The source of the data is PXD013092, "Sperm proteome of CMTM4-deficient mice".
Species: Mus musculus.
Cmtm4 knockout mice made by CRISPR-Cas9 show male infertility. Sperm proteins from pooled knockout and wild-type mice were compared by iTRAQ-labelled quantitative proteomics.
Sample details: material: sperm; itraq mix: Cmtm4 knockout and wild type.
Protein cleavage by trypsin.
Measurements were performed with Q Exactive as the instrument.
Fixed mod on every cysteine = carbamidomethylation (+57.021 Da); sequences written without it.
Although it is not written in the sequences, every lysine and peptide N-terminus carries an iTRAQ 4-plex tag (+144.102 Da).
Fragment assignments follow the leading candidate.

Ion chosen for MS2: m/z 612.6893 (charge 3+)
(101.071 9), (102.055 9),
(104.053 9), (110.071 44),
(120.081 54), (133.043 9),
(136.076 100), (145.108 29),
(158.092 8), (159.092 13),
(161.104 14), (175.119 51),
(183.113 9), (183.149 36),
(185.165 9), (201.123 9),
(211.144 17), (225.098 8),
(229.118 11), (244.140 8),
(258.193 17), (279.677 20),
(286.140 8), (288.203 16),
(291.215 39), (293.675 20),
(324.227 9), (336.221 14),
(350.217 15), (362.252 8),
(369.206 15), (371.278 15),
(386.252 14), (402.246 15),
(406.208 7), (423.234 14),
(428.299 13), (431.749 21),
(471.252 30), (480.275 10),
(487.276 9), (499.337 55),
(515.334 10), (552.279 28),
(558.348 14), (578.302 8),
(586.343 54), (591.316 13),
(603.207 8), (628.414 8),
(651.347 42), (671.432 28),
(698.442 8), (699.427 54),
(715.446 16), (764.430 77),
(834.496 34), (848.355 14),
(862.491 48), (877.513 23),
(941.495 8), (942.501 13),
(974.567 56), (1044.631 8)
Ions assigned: imm E 102.055, imm F 120.081, imm Y 136.076, cleaved tag 145.108, y1-NH3 158.092, y1 175.119, int PI-CO 183.149, int VE-CO 201.123, int PI 211.144, int VE 229.118, b3 2+ 244.140, int DAV 286.140, b4 2+ 293.675, int PIL 324.227, b5 2+ 350.217, y3-NH3 406.208, y3 423.234, b6 2+ 431.749, b7 2+ 480.275, b3 487.276, y4 552.279, a4 558.348, b4 586.343, y5 651.347, a5 671.432, b5 699.427, y6 764.430, a6 834.496, b6 862.491, y7 877.513, y8 974.567
Peptide candidates:
1. RDAVIYPILVEFTR (very high, 99%)
Modified residues: only the fixed ones
Error: +1.8 ppm
Cleavages seen: 10 of 13
Organism: Mus musculus
Measured neutral mass: 1835.046 Da
Stretches of unproven order: R1-A3, F12-T13